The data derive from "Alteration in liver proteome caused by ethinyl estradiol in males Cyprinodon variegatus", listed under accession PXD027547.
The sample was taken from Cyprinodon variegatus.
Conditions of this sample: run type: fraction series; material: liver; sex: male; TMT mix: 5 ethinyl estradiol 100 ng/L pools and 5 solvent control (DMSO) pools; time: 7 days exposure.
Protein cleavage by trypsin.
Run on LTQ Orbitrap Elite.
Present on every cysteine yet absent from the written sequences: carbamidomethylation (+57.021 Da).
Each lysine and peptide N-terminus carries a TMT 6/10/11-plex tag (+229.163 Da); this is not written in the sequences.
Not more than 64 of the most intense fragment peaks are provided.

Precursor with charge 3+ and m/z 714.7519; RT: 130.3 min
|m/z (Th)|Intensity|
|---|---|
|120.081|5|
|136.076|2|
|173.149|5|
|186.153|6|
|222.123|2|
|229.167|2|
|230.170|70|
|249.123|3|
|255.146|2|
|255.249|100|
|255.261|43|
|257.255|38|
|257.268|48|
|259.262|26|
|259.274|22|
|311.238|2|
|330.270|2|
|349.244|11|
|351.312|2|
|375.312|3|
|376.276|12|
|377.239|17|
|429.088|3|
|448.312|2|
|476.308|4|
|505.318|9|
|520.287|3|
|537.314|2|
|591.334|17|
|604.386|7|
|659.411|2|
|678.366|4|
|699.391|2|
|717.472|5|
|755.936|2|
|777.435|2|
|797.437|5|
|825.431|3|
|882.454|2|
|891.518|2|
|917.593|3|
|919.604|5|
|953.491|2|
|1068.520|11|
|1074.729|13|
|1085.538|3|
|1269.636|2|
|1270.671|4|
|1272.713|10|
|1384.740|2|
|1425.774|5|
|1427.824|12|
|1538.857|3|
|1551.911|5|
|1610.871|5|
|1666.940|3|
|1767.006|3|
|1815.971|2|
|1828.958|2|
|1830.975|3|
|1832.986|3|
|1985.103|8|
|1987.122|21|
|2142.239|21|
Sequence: FVDSFGADKLVEK
Posterior probability: 0.99
Monoisotopic mass: 2141.2341 Da; Precursor mass error: -0.1 ppm; Protein's organism: Cyprinodon variegatus; Precursor neutral mass: 2141.234 Da; Order not shown by the fragments: none
Assignments: 230.170 -> intact tag | 2142.239 -> precursor | 377.239 -> b1 | 591.334 -> b3 | 1074.729 -> y5 | 376.276 -> y1 | 1068.520 -> b8 | 349.244 -> a1 | 505.318 -> y2 | 604.386 -> y3 | 1551.911 -> y10 | 1425.774 -> b9 | 797.437 -> a5 | 717.472 -> y4 | 120.081 -> Imm-F | 678.366 -> b4 | 476.308 -> b2 | 1538.857 -> b10 | 825.431 -> b5 | 1666.940 -> y11 | 659.411 -> y8++ | 953.491 -> b7 | 448.312 -> a2 | 882.454 -> b6